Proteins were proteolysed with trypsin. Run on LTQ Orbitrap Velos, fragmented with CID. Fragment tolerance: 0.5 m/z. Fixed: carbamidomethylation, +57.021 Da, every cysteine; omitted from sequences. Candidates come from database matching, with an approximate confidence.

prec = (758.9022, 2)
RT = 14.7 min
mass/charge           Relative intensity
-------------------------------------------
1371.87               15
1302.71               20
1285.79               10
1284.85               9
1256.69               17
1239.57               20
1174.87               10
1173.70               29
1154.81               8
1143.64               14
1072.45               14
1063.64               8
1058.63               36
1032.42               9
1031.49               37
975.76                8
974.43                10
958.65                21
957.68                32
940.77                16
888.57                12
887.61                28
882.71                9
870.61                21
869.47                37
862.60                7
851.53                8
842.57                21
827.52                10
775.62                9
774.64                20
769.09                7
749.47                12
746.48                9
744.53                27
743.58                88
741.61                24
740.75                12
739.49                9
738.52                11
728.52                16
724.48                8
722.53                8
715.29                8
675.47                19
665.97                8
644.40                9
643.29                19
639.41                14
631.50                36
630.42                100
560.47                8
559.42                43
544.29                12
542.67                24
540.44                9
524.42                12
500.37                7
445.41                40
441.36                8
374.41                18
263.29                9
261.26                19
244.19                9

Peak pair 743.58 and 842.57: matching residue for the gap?
Peak-to-peak difference 98.99; matches valine (V), residue mass 99.07.

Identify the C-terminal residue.
That is lysine (K).

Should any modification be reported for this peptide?
Negative.

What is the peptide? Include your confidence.
LTEDTDVIANALNK, confident, 99%

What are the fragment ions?
244.19	y2-17
261.26	y2
374.41	y3
441.36	b4-18
445.41	y4
559.42	y5
630.42	y6
631.50	y6 M+1
675.47	b6
743.58	y7
744.53	y7 M+1
774.64	b7
775.62	b7 M+1
842.57	y8
869.47	b8-18
870.61	b8-18 M+1
887.61	b8
888.57	b8 M+1
957.68	y9
1058.63	y10
1072.45	b10
1143.64	b11
1173.70	y11
1174.87	y11 M+1
1256.69	b12
1284.85	y12-18
1285.79	y12-17
1302.71	y12

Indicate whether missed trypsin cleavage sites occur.
Missed cleavages: none.